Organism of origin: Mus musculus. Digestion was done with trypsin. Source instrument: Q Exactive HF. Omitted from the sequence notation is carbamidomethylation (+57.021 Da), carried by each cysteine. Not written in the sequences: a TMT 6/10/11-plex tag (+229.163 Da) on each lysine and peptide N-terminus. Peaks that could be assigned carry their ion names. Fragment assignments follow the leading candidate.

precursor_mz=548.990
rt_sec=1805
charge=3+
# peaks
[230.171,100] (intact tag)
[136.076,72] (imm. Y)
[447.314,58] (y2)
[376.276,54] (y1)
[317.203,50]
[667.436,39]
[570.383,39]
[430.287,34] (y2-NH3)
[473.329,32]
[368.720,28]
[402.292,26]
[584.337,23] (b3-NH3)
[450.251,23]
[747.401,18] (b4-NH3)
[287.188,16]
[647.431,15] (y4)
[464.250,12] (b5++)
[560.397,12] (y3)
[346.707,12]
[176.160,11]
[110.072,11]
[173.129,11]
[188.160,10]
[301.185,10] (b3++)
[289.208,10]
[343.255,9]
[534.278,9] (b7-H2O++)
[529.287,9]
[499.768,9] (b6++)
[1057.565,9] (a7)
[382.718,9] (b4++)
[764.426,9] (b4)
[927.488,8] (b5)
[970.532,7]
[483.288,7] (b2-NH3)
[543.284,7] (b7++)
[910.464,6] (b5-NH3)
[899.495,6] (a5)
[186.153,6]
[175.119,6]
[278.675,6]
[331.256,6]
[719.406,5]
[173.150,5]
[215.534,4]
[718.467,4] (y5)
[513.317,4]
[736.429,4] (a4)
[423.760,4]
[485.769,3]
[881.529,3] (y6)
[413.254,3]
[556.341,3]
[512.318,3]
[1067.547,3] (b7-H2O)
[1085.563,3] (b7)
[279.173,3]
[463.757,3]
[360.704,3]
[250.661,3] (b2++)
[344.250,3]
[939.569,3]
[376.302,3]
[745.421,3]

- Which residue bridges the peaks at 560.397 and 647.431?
  Gap: 87.034 | Match: serine (S) | Residue mass: 87.032

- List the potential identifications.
  RNTYYASIAK (99%)

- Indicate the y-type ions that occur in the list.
  y1, y2, y3, y4, y5 and y6.

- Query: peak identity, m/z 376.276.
  m/z 376.276 is identified as y1, representing the last residue (K), charge 1+.